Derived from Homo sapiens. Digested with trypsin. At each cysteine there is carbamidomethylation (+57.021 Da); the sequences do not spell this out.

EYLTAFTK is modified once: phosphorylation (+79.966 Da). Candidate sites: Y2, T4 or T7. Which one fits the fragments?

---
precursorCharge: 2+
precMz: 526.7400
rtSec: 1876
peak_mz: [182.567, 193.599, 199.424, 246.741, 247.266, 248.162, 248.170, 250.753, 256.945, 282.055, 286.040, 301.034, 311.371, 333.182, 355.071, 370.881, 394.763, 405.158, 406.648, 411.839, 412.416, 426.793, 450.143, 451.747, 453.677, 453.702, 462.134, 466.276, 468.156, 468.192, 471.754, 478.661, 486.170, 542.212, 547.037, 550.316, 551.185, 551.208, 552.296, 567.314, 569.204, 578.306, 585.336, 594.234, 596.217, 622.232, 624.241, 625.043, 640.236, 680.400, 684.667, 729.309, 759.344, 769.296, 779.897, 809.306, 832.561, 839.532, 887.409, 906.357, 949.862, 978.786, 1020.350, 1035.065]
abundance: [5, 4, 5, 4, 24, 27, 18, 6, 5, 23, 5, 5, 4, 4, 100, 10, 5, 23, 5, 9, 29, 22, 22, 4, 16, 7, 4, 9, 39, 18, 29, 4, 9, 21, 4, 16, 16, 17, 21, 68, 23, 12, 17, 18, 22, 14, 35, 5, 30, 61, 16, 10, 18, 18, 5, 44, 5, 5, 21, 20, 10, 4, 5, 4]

A fit to b3 at 486.170, y5 at 567.314 and y6 at 680.400 is obtained with Y2 and not with T4. The ion evidence from y2 at 248.162, y5 at 567.314 and y6 at 680.400 matches a modified Y2 and not a modification on T7. The site of modification is Y2; the peptide is EY(ph)LTAFTK.

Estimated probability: 95%
Peak annotations:
248.16 → y2
355.07 → b2-H2O
453.70 → y7-NH3^2
468.16 → b3-H2O
486.17 → b3
567.31 → y5
569.20 → b4-H2O
640.24 → b5-H2O
680.40 → y6
906.36 → b7